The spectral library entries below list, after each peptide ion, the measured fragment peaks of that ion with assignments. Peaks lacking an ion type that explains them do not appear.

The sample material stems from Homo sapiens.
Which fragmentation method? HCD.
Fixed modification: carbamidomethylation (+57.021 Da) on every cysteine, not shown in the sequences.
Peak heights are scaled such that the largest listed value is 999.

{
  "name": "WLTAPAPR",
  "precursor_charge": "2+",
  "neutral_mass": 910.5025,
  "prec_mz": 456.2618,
  "mz": [159.092,169.097,175.120,220.635,255.149,272.176,300.172,326.184,343.209,383.209,401.220,423.236,440.263,447.255,447.745,454.245,494.275,511.301,594.341,612.349,622.337,707.423,725.433],
  "y": [241,17,25,46,377,459,96,13,13,35,34,40,430,13,24,12,18,204,13,999,23,39,226],
  "assignment": ["W immonium","int(AP)","y1+","y4++","y2-NH3+","y2+","b2+","y3-NH3+","y3+","b3-H2O+","b3+","y4-NH3+","y4+","prec-H2O++","prec-NH3++","b4-H2O+","y5-NH3+","y5+","y6-H2O+","y6+","b6-H2O+","y7-H2O+","y7+"]
}
Estimated probability: 99%

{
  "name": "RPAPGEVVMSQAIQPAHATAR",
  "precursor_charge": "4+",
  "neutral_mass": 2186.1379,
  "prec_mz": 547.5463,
  "mz": [110.072,157.135,169.098,175.120,185.130,216.099,242.152,254.163,278.155,284.127,287.137,313.187,329.130,347.141,347.207,354.198,362.201,383.194,400.224,403.732,417.228,417.719,418.176,418.240,479.278,518.293,549.281,555.304,573.812,580.325,608.319,625.836,626.340,679.393,691.359,705.385,706.372,707.388,723.394,778.463,806.457,833.443,834.430,851.454,937.498,964.540,1035.575],
  "y": [29,55,25,70,41,143,55,54,75,32,166,46,28,25,44,40,113,27,41,35,83,128,35,110,28,57,25,101,47,59,552,38,102,115,25,27,36,626,999,140,305,38,92,188,51,96,66],
  "assignment": ["H immonium","int(AI-CO)","int(PA)","y1+","int(AI)","int(SQ)","int(IQ)","b2+","y5++","int(PGE)","int(SQA)","int(QAI)","int(MSQ-H2O)","int(MSQ)","y3+","b7++","y7++","int(PGEV)","int(SQAI)","b8++","y8-H2O++","y8-NH3++","int(MSQA)","y4+","b5+","y10++","int(PAHATA)","y5+","y11-NH3++","a6+","b6+","y12++","y6+","a7+","y13++","y7-H2O+","y7-NH3+","b7+","y7+","a8+","b8+","y8-H2O+","y8-NH3+","y8+","b9+","y9+","y10+"]
}
Estimated probability: 99%

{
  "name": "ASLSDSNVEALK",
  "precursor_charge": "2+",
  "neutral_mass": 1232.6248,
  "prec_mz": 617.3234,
  "mz": [129.103,130.087,131.082,141.066,147.114,159.077,173.130,183.114,201.125,202.084,203.068,214.119,254.151,260.198,270.146,288.156,298.142,300.157,301.153,316.152,331.236,341.185,359.194,416.180,442.269,460.279,559.347,673.393,760.425,857.438,875.452,944.473,962.485,1075.572],
  "y": [129,119,94,41,175,134,344,45,219,29,50,25,288,117,52,38,67,50,31,35,286,51,42,26,75,240,110,117,418,35,436,121,999,91],
  "assignment": ["y1-H2O+","y1-NH3+","a2+","b2-H2O+","y1+","b2+","int(SL-CO)","int(SL-H2O)","int(SL)","int(SN)","int(SD)","int(NV)","b3-H2O+","y2+","int(SLS-H2O)","int(SLS)","int(LSD-H2O)","int(VEA)","int(SNV)","int(LSD)","y3+","b4-H2O+","b4+","int(DSNV)","y4-H2O+","y4+","y5+","y6+","y7+","y8-H2O+","y8+","y9-H2O+","y9+","y10+"]
}
Estimated probability: 99%